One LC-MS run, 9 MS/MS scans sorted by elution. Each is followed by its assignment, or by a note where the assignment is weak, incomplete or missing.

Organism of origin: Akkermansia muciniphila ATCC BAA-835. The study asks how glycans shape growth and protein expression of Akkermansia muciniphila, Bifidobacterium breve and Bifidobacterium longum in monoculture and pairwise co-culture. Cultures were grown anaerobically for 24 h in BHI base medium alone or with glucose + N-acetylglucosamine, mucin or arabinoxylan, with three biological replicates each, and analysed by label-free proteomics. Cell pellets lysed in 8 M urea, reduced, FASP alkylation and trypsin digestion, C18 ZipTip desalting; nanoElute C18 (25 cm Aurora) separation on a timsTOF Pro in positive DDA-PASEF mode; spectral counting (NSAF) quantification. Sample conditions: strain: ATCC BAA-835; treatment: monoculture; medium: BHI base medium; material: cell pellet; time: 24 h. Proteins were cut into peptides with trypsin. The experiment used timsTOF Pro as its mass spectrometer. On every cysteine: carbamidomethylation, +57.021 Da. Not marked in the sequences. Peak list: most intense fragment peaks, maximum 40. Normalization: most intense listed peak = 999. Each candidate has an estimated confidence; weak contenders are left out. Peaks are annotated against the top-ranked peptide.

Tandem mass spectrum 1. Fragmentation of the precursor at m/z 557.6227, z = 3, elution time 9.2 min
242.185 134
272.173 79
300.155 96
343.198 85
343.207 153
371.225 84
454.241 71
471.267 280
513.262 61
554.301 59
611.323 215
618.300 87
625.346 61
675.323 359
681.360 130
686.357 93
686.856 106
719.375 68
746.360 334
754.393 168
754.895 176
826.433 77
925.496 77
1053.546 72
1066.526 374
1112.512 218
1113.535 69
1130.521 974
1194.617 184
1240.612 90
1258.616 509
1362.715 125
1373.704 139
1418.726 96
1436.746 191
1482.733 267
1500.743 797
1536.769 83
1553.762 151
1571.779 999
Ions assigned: y2 +PR 272.17; y3 +A 343.21; y4 +Q 471.27; y5 +M[+15.9949] 618.30; y6 +G 675.32; y7 +A 746.36; y11 1130.52; y12 +K 1258.62; y13++ +L 686.36; y14 +E 1500.74; y15 +A 1571.78; b3 +VAE 300.16; b9 925.50; b11 +AG 1053.55; y4-NH3 454.24; y5-CH4SO 554.30; y6-CH4SO 611.32; y11-CH4SO 1066.53; y11-H2O 1112.51; y12-CH4SO 1194.62; y12-H2O 1240.61; y14-CH4SO 1436.75; y14-H2O 1482.73; y15-H2O 1553.76; int. LK 242.19; int. ELK 371.23; y13++ isotope 686.86
Peptide: VAELKPGTEAGM[+15.9949]QAPR (0.99)
Intensity explained: 84%
Residues whose order the peaks leave open: P6-E9, P15-R16

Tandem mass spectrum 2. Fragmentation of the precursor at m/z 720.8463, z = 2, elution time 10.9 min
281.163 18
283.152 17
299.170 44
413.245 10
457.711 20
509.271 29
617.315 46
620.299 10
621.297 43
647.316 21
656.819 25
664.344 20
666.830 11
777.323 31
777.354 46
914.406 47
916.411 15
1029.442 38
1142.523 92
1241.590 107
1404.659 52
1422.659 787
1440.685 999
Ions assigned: y5 617.32; y6 +C 777.35; y7 +H 914.41; y7++ 457.71; y8 +D 1029.44; y9 +L 1142.52; y10 +V 1241.59; y10++ 621.30; y11++ +A 656.82; b3 +QAV 299.17; b6 +LDH 664.34; b3-H2O 281.16; b5-H2O 509.27; b6-NH3 647.32; parent 1440.69
Peptide: QAVLDHCEELAR (0.99)
Intensity explained: 63%
Residues whose order the peaks leave open: E8-R12

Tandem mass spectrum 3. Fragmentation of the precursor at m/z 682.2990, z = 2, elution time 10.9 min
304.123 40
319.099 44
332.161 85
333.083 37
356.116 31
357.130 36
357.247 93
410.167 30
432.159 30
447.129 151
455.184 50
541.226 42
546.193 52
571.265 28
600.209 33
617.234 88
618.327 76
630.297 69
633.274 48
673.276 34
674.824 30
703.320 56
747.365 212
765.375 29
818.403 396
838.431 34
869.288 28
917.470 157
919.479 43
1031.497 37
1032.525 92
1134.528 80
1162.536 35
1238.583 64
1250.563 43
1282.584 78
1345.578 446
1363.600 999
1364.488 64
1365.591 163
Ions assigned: y7 765.38; y9 +EH 1031.50; y7-H2O 747.37; parent 1363.60
Peptide: QGM[+15.9949]EHASGDLFR (0.60)
Further peaks fit a co-eluting peptide: NNGCVAETCPLK, 2+, precursor 681.81. Ions: y3 357.25; y5 618.33; y7 818.40; y8 917.47; y10 1134.53

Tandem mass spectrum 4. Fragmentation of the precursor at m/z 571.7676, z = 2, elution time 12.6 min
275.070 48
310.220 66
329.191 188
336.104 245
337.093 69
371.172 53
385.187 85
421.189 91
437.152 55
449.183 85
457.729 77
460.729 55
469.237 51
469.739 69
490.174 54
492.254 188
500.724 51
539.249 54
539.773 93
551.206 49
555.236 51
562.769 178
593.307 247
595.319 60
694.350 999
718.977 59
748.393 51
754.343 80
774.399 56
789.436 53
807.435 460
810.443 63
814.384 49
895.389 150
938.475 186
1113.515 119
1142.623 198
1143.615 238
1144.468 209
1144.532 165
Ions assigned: y3 +PGR 329.19; y4 +Y 492.25; y5 +T 593.31; y6 +T 694.35; y7 +L 807.44; y8 +M 938.48; y8++ 469.74; b3 +GM[+15.9949]M 336.10; b4 +L 449.18; y7-H2O 789.44; y8-H2O++ 460.73; b4-CH4SO 385.19; a4 421.19; parent-CH4SO++ 539.77; parent-H2O++ 562.77
Peptide: GM[+15.9949]MLTTYPGR (0.95)
Intensity explained: 60%
Residues whose order the peaks leave open: G1-M2, P8-R10

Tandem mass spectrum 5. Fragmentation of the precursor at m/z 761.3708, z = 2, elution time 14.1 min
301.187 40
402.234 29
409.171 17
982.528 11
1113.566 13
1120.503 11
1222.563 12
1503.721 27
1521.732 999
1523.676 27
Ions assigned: y3 +PGK 301.19; y4 +T 402.23; y10 982.53; y11 +M 1113.57; b4 409.17; b11 1120.50; parent 1521.73
Peptide: [-17.0265]-QPAEMSGHSLVTPGK (0.90)
Intensity explained: 94%
Residues whose order the peaks leave open: Q1-E4, S6-V11, P13-K15

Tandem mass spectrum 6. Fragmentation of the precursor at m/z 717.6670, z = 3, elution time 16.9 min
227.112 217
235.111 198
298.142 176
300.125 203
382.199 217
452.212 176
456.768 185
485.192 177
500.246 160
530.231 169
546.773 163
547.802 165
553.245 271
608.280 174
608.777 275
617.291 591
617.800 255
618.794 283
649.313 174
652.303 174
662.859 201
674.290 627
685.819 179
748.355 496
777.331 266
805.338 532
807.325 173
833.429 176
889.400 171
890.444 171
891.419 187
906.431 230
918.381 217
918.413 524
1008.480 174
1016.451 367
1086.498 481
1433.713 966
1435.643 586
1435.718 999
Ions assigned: y8 906.43; y11++ +PET 617.29; b6 674.29; b8 +ML 918.41; y8-NH3 889.40; y11-H2O++ 608.28; y11-NH3++ 608.78
Peptide: RGEEMAMLPETASVNDCLK (0.90)
Intensity explained: 21%
Residues whose order the peaks leave open: R1-A6, M7-L8, P9-T11, A12-K19

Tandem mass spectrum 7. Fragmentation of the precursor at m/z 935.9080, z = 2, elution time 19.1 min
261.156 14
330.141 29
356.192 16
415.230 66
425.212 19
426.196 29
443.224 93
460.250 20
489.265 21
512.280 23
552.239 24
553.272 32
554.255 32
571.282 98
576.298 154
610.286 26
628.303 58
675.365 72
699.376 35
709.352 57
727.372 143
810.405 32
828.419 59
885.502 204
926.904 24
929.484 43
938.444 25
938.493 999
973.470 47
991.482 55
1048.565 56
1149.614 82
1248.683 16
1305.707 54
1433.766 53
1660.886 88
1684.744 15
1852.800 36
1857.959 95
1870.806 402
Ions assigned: y14 1684.74; b5 552.24; parent-H2O++ 926.90; parent 1870.81
Peptide: EGHEVICMDNFFTGSK (0.60)

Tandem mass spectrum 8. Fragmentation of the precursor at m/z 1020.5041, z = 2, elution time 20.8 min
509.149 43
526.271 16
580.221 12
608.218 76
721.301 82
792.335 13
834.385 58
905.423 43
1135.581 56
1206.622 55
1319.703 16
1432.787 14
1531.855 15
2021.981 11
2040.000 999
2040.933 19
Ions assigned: y4 526.27; y10 1135.58; y11 +A 1206.62; y12 +I 1319.70; y13 +L 1432.79; y14 +V 1531.86; b4 509.15; b5 +V 608.22; b6 +L 721.30; b7 +I 834.39; b8 +A 905.42; a5 580.22; parent 2040.00
Peptide: DDYDVLIAPDGNILHVDR (0.90)
Intensity explained: 97%
Residues whose order the peaks leave open: D1-D4, P9-L14, H15-R18

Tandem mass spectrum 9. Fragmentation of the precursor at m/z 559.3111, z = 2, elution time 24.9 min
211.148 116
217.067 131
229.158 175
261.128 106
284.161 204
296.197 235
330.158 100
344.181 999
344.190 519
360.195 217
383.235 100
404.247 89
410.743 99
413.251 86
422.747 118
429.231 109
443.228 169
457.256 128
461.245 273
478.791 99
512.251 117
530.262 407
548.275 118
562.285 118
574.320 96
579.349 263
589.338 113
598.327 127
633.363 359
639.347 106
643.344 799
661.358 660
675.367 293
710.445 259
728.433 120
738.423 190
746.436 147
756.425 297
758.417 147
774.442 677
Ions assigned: y3 +PLD 344.18; b2 +M[+15.9949]L 261.13; b3 +V 360.20; b4 +T 461.25; b5 +S 548.28; b6 +I 661.36; b7 +L 774.44; b3-CH4SO 296.20; b4-H2O 443.23; b5-H2O 530.26; b6-H2O 643.34; b7-CH4SO 710.45; b7-H2O 756.43; a6 633.36
Peptide: M[+15.9949]LVTSILPLD (0.99)
Intensity explained: 59%
Residues whose order the peaks leave open: M1-L2, P8-D10